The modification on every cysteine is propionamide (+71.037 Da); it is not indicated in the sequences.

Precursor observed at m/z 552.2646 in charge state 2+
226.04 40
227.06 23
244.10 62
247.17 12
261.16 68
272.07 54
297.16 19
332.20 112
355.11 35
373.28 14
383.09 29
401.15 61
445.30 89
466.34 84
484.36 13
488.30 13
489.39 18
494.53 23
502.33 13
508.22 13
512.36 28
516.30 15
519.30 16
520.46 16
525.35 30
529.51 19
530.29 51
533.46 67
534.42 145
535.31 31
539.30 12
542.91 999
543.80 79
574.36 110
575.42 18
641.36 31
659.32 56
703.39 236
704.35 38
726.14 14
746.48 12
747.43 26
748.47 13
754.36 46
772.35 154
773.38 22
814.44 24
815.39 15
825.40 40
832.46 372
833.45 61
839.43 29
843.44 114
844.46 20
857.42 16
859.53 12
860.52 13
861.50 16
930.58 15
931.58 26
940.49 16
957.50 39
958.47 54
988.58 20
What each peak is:
  261.16 y2
  332.20 y3
  445.30 y4
  574.36 y5
  703.39 y6
  832.46 y7
  931.58 y8
  466.34 y8^2+
  272.07 b3
  401.15 b4
  530.29 b5
  659.32 b6
  772.35 b7
  843.44 b8
  957.50 b9
  814.44 y7-H2O
  383.09 b4-H2O
  512.36 b5-H2O
  641.36 b6-H2O
  754.36 b7-H2O
  825.40 b8-H2O
  542.91 prec-H2O^2+
  575.42 y5 13C
  704.35 y6 13C
  773.38 b7 13C
  833.45 y7 13C
  844.46 b8 13C
Candidate: N[+0.9840]GVEEEIANK 99%
Modifications: deamidation on N1 | Share of listed intensity explained: 75% | Cleavages seen: 8 of 9 | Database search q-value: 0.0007 | Species: Clostridioides difficile | Precursor neutral mass: 1102.515 Da | Residues the ladder does not order: N1-G2

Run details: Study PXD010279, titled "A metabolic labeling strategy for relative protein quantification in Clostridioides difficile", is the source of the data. Species sampled: Clostridioides difficile 630. Sample conditions: strain: 630Δerm; material: cells; extract: cytosolic protein fraction; medium: brain heart infusion (BHI) complex medium; time: late exponential phase; internal standard: 15N-labelled cells grown on 15N-CDCM. The peptides result from digestion with trypsin. The spectra come from LTQ Orbitrap Velos, and fragmentation was by CID. Low-resolution MS/MS; allow 0.5 m/z on fragment masses.